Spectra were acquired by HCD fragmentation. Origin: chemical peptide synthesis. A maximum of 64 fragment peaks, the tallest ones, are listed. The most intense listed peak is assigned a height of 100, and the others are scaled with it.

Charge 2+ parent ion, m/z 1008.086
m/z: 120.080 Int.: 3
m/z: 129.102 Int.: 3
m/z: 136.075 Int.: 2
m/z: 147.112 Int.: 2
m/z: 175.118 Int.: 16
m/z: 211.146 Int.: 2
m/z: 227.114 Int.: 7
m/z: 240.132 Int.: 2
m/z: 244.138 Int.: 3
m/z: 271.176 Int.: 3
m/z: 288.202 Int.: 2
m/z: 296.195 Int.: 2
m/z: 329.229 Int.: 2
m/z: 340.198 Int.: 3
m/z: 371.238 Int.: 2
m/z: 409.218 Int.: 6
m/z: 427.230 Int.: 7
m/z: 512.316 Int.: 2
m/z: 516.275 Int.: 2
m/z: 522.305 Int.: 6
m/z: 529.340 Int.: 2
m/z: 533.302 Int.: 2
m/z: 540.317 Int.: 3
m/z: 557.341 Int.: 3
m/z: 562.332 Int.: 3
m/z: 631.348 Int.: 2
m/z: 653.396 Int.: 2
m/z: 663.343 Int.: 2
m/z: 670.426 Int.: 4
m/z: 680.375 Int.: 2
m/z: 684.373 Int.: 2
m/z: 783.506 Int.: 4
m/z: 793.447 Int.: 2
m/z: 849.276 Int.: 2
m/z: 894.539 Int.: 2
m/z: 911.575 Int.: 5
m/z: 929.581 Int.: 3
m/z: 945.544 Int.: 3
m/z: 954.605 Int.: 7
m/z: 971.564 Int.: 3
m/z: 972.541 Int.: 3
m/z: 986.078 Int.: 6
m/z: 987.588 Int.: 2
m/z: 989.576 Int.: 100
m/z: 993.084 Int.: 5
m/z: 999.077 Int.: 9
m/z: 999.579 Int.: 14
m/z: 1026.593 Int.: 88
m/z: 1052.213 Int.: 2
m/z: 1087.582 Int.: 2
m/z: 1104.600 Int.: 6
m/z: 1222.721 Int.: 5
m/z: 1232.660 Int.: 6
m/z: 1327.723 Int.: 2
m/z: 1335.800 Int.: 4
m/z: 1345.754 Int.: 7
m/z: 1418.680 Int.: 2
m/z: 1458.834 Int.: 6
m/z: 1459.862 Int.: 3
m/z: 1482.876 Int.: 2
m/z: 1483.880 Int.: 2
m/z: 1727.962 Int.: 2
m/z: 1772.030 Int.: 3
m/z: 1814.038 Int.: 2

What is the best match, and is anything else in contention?
SRLSIILQDPVLFSGTIR (confidence 99%)

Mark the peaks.
175.118 y1 | 288.202 y2 | 533.302 y5 | 680.375 y6 | 793.447 y7 | 989.576 y9 | 1104.600 y10 | 1232.660 y11 | 1345.754 y12 | 1458.834 y13 | 1772.030 y16 | 244.138 b2 | 557.341 b5 | 670.426 b6 | 783.506 b7 | 911.575 b8 | 1026.593 b9 | 562.332 b10^2 | 1222.721 b11 | 1335.800 b12 | 1482.876 b13 | 1727.962 b16 | 271.176 y2-NH3 | 371.238 y3-H2O | 516.275 y5-NH3 | 663.343 y6-NH3 | 971.564 y9-H2O | 972.541 y9-NH3 | 1087.582 y10-NH3 | 1327.723 y12-H2O | 227.114 b2-NH3 | 340.198 b3-NH3 | 427.230 b4-NH3 | 540.317 b5-NH3 | 653.396 b6-NH3 | 894.539 b8-NH3 | 329.229 a3 | 999.077 parent-H2O^2 | 999.579 parent-NH3^2 | 120.080 imm(F) | 1483.880 b13 isotope

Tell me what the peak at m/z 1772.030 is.
At m/z 1772.030: y16, corresponding to the last 16 residues (LSIILQDPVLFSGTIR), charge 1+.